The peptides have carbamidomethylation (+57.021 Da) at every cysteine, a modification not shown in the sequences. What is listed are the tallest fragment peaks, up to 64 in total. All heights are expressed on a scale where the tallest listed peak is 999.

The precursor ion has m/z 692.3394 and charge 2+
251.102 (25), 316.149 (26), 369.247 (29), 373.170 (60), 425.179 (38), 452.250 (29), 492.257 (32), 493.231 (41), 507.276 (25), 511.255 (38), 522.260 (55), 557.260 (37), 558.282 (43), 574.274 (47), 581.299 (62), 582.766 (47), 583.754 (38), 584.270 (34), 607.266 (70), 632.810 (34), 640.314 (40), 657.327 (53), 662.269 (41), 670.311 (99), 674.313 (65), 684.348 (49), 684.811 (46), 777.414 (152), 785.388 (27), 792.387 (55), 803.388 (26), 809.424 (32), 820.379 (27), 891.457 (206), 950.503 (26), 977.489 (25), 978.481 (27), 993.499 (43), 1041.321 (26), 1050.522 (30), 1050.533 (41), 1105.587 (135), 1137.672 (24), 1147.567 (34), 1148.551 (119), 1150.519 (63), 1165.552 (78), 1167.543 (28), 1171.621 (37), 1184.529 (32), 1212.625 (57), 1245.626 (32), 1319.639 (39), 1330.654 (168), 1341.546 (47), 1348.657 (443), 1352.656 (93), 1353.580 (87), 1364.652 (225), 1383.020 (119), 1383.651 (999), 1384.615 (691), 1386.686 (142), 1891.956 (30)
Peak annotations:
* 452.250 = y4
* 581.299 = y5 +E
* 777.414 = y7 +PV
* 891.457 = y8 +N
* 1105.587 = y9 +K(+86.04)
* 493.231 = b3 +DYK(+86.04)
* 607.266 = b4 +N
* 803.388 = b6 +PV
* 785.388 = b6-H2O
* 251.102 = a2
Candidate: DYK(+86.04)NPVEFTGK
Confidence: low
Precursor neutral mass: 1382.664 Da

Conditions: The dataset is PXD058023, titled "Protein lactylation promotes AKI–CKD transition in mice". The sample was taken from Mus musculus. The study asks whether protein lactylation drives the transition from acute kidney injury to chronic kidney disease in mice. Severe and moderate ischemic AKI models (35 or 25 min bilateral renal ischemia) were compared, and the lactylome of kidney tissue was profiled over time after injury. Experimental condition: material: kidney. Digested with trypsin. Measurements were performed with timsTOF Pro as the instrument. Multiply charged fragments may be listed at their singly charged m/z, since the data were charge-deconvoluted.